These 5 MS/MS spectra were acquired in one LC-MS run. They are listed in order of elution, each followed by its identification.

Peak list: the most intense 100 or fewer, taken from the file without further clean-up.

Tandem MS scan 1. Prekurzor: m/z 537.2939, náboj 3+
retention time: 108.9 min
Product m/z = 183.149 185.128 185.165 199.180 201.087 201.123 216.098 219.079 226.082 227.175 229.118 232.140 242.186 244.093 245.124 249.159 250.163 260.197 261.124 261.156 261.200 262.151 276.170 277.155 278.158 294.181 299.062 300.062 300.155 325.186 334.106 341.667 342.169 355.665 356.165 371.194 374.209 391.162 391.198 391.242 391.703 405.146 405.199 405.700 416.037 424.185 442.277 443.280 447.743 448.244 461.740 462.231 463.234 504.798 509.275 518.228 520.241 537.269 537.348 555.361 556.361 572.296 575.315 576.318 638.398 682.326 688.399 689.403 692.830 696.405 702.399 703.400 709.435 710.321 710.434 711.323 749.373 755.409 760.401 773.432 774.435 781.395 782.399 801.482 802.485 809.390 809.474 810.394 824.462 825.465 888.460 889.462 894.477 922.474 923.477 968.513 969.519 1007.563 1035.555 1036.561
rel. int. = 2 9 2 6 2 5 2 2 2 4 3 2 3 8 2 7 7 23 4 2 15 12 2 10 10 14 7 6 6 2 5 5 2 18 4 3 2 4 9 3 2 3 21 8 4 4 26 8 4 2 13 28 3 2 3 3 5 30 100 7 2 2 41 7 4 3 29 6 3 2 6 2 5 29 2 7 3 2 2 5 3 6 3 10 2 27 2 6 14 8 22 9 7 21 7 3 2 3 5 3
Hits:
- HRETGEVLILAESR	99%
Fragment annotation:
- 199.180: int. LI-CO
- 201.087: int. AE
- 201.123: int. EV-CO
- 227.175: int. LI
- 229.118: int. EV
- 245.124: y2-NH3
- 262.151: y2
- 355.665: b6^2
- 356.165: b6^2 iso1
- 405.199: b7^2
- 405.700: b7^2 iso1
- 461.740: b8^2
- 462.231: y4
- 463.234: y4 iso1
- 509.275: b9-H2O^2
- 575.315: y5
- 576.318: y5 iso1
- 682.326: a6
- 688.399: y6
- 689.403: y6 iso1
- 710.321: b6
- 711.323: b6 iso1
- 781.395: a7
- 782.399: a7 iso1
- 801.482: y7
- 802.485: y7 iso1
- 809.390: b7
- 810.394: b7 iso1
- 894.477: a8
- 922.474: b8
- 923.477: b8 iso1
- 1007.563: a9
- 1035.555: b9
- 1036.561: b9 iso1
Another precursor seems to contribute: AIDAM[+15.9949]IPIGR (2+), giving b2 185.128, y2 232.140, b3 300.155, b4 371.194, y4 442.277, b5 518.228, y5 555.361, y6 702.399, y7 773.432, y8 888.460

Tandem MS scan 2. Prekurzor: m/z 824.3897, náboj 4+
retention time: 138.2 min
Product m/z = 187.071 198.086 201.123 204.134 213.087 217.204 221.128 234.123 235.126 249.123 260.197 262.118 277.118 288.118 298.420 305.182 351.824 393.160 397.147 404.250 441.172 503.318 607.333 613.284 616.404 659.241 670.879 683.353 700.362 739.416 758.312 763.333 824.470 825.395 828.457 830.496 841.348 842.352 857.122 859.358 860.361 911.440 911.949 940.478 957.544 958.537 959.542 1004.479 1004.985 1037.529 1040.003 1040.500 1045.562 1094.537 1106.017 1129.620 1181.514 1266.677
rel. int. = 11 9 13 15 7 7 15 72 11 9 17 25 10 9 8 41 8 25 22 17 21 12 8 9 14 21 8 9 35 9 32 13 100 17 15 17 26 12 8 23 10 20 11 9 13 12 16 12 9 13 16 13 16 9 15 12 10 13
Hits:
- SDGHFDVTFTDANGSEHKENFEDVLVVTGK	90%
Fragment annotation:
- 204.134: y2
- 288.118: int. TDA
- 305.182: y3
- 397.147: b4
- 404.250: y4
- 503.318: y5
- 616.404: y6
- 659.241: b6
- 758.312: b7
- 830.496: y8
- 841.348: b8-H2O
- 842.352: b8-H2O iso1
- 859.358: b8
- 860.361: b8 iso1
- 959.542: y9
- 1094.537: y20^2

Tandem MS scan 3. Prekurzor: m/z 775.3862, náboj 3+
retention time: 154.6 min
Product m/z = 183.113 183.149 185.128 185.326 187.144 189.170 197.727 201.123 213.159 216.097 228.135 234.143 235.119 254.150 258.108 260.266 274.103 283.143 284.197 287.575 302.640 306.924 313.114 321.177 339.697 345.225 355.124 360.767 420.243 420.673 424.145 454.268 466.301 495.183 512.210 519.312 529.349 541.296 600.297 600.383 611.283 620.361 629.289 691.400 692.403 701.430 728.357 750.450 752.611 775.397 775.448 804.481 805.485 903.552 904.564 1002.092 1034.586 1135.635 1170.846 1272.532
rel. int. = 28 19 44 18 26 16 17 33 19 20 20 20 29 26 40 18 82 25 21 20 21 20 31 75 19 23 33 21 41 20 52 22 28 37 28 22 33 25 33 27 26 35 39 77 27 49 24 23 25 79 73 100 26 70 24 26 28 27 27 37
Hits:
- QADGSAVVTMNDTMVLATVVSSK	99%
Fragment annotation:
- 216.097: int. GSA
- 234.143: y2
- 284.197: int. VLA
- 321.177: y3
- 355.124: b4-NH3
- 420.243: y4
- 512.210: b6-H2O
- 519.312: y5
- 611.283: b7-H2O
- 620.361: y6
- 629.289: b7
- 691.400: y7
- 692.403: y7 iso1
- 728.357: b8
- 804.481: y8
- 805.485: y8 iso1
- 903.552: y9
- 1034.586: y10
- 1135.635: y11
- 1272.532: b13-H2O

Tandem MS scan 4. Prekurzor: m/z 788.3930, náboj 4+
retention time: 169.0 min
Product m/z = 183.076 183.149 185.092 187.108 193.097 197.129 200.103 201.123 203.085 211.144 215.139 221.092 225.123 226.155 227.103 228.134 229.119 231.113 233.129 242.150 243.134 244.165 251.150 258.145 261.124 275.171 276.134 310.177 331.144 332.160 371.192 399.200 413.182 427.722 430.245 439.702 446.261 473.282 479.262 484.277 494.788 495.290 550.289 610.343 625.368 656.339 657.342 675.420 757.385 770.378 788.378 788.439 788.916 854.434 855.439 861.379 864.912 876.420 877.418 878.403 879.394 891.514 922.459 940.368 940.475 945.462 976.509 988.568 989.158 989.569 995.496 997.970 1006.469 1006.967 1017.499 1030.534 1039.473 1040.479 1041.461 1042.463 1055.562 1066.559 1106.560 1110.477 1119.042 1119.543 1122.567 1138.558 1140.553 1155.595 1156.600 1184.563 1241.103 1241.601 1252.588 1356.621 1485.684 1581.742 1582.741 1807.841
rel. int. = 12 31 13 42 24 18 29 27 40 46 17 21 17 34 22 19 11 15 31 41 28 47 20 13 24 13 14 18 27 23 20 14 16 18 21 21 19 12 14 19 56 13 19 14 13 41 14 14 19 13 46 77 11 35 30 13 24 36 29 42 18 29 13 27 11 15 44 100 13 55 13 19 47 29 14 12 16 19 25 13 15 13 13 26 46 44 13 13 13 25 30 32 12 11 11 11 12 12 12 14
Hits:
- SVIQLEIMPKPADFRQEDNPWPEWPK	90%
Fragment annotation:
- 187.108: b2
- 226.155: y2-H2O
- 244.165: y2
- 430.245: y3
- 610.343: b11-NH3^2
- 656.339: y5
- 657.342: y5 iso1
- 864.912: y13^2
- 1006.469: y16^2
- 1006.967: y16^2 iso1
- 1106.560: b19^2
- 1119.042: y18^2
- 1119.543: y18^2 iso1
- 1184.563: y19^2
- 1241.103: y20^2
- 1241.601: y20^2 iso1
- 1581.742: y12
- 1582.741: y12 iso1

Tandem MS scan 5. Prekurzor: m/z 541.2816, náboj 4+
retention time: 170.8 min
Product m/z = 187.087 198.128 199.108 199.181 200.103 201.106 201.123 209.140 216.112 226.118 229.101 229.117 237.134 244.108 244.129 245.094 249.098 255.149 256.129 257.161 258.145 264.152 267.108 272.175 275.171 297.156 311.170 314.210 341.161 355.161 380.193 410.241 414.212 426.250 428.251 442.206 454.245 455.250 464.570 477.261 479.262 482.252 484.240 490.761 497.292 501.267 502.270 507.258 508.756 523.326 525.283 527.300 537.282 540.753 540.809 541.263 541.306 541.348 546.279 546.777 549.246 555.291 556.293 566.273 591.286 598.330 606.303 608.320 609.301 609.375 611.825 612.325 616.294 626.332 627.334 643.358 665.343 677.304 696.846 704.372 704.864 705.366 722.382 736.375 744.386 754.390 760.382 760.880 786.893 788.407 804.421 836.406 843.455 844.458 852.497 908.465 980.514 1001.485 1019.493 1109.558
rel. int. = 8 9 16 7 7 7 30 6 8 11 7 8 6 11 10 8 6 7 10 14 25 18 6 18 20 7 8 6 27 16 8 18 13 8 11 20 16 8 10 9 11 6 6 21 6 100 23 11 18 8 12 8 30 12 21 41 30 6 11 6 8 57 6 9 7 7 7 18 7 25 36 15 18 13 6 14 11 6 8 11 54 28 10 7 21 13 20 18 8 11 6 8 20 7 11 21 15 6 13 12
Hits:
- TPGWLAQWIEHVKDPEQK	99%
Fragment annotation:
- 199.108: b2
- 200.103: int. AQ
- 209.140: int. HV-CO
- 216.112: int. GW-CO
- 237.134: int. HV
- 244.108: int. GW
- 244.129: int. KD
- 249.098: int. EH-H2O
- 256.129: b3
- 257.161: y2-H2O
- 258.145: y2-NH3
- 267.108: int. EH
- 275.171: y2
- 341.161: int. PGW
- 355.161: int. PEQ
- 380.193: int. IEH
- 414.212: a4
- 442.206: b4
- 454.245: int. PGWL
- 455.250: int. PGWL iso1
- 479.262: int. IEHV
- 482.252: y8-NH3^2
- 484.240: y4-NH3
- 490.761: y8^2
- 501.267: y4
- 502.270: y4 iso1
- 525.283: int. PGWLA
- 527.300: a5
- 537.282: b5-H2O
- 546.279: y9-H2O^2
- 546.777: y9-H2O^2 iso1
- 555.291: b5
- 556.293: b5 iso1
- 566.273: int. WIEH
- 608.320: b6-H2O
- 611.825: y10^2
- 612.325: y10^2 iso1
- 616.294: y5
- 626.332: b6
- 627.334: b6 iso1
- 704.864: y11^2
- 705.366: y11^2 iso1
- 736.375: b7-H2O
- 744.386: y6
- 754.390: b7
- 760.382: y12-NH3^2
- 760.880: y12-NH3^2 iso1
- 843.455: y7
- 844.458: y7 iso1
- 980.514: y8
- 1109.558: y9

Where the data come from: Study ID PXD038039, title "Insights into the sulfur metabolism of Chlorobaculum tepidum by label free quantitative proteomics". Species sampled: Chlorobaculum tepidum TLS. Lysis in S-TRAP buffer, TCEP/IAA, S-TRAP digestion, C18 desalting; nanoLC (C18, 45 min gradient for globules, 180 min for cells) on Orbitrap Fusion Lumos, DDA, HCD. Experimental condition: material: whole cell lysate; time: 20 hours post incubation. The peptides come from proteins digested with trypsin. MS/MS fragmentation: HCD.